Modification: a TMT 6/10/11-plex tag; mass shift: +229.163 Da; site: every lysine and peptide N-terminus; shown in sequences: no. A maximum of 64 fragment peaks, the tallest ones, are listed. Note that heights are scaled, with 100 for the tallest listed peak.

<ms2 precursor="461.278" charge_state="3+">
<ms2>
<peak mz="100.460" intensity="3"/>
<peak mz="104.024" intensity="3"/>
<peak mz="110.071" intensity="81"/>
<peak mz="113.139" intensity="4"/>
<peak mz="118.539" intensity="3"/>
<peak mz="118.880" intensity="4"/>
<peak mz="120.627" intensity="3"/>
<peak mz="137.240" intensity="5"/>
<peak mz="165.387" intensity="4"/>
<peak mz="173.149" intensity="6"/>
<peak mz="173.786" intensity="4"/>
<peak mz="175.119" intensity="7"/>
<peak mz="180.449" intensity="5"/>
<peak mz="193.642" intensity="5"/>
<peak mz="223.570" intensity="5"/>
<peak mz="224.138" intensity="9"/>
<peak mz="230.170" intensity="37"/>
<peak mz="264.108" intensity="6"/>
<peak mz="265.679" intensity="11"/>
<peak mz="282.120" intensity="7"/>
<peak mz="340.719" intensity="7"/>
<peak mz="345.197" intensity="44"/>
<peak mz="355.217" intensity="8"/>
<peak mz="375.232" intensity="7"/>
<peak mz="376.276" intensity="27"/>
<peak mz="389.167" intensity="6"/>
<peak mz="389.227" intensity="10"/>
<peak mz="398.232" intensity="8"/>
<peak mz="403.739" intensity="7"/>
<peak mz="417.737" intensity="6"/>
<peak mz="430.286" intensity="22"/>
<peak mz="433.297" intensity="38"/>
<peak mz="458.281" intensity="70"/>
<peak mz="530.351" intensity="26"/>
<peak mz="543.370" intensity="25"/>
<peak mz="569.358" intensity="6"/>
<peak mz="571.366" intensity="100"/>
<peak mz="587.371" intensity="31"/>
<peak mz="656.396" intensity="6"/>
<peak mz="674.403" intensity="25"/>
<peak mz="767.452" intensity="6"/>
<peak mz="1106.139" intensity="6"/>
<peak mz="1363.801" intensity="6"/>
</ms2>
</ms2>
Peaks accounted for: 376.28 (y1 +K); 433.30 (y2 +G); 530.35 (y3 +P); 265.68 (y3^2); 587.37 (y4 +G); 674.40 (y5 +S); 345.20 (b1 +D); 458.28 (b2 +L); 571.37 (b3 +L); 398.23 (b5^2 +HS); 569.36 (y4-H2O); 656.40 (y5-H2O); 389.23 (b5-H2O^2); 417.74 (b6-H2O^2); 430.29 (a2); 543.37 (a3); 264.11 (int(HSG-H2O)); 282.12 (int(HSG)); 110.07 (Imm-H); 230.17 (cleaved tag)
Proposed sequence: DLLHSGPGK
Match confidence: confident, 99%
Competing matches: none in contention
PTMs: only the fixed ones
Formula: C56[13C]8H106N14[15N]2O17
Bonds covered: 8 of 8
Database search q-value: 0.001
Order not fixed by the main ion series: none

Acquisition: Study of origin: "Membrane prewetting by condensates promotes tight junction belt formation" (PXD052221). Sample species: Canis lupus familiaris. Conditions of this sample: strain: MDCK-II. Peptides were generated by digestion with trypsin. The data come from Orbitrap Fusion Lumos.